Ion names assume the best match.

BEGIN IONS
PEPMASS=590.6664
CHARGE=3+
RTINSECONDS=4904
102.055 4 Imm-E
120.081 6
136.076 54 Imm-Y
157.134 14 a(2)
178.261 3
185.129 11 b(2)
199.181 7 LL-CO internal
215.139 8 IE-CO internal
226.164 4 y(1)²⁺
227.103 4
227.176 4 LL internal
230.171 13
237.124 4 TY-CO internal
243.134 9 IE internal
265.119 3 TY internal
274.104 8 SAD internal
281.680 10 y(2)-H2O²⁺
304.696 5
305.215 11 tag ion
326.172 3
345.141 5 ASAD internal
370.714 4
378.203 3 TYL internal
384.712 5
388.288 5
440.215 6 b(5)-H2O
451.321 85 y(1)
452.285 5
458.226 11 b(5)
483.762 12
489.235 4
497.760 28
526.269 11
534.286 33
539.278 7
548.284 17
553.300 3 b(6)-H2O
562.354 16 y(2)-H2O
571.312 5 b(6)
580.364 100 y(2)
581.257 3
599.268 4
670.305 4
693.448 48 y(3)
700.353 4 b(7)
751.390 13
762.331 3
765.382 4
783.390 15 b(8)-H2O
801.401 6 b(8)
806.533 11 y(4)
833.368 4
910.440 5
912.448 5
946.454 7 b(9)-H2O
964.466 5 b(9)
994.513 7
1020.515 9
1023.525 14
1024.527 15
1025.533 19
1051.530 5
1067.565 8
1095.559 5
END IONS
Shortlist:
1) LASADIETYLLEK[+304.2071] (confidence 0.99)
Theoretical neutral mass: 1768.9783 Da
Error: -0.5 ppm
Intensity explained: 62%
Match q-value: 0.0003
Observed mass: 1768.977 Da

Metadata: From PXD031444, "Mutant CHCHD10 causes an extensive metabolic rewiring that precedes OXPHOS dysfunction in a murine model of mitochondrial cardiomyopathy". This sample is of Mus musculus origin. The sample: material: heart. Enzyme: trypsin. Spectra from Orbitrap Fusion Lumos, fragmentation method HCD.